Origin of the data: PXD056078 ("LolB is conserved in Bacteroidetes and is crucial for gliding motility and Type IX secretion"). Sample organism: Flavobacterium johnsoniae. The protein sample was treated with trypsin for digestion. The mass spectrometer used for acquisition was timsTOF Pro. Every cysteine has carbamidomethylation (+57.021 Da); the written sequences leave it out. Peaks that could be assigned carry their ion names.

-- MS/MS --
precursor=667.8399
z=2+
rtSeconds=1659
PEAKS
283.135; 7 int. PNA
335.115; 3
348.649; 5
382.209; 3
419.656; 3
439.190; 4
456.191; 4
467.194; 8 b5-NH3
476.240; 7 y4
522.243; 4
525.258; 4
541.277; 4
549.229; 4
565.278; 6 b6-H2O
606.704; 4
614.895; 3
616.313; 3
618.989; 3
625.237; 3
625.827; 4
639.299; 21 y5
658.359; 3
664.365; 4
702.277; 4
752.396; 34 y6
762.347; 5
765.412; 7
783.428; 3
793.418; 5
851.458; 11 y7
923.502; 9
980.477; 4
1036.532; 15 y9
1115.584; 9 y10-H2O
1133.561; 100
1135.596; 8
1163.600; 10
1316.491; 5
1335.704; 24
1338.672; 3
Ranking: {"SNPNAVLYVDSR": "probable"}
Molecular formula: C57H91N17O20 | Calculated mass: 1333.6626 Da | Mass error: +2.0 ppm | Matched intensity: 32% | Bonds covered: 5 of 11 | From protein: Translocation and assembly module TamB C-terminal domain-containing protein (Fjoh_1899, A5FIP0) | Organism: Flavobacterium johnsoniae | Residues the ladder does not order: S1-P3, N4-A5, V9-R12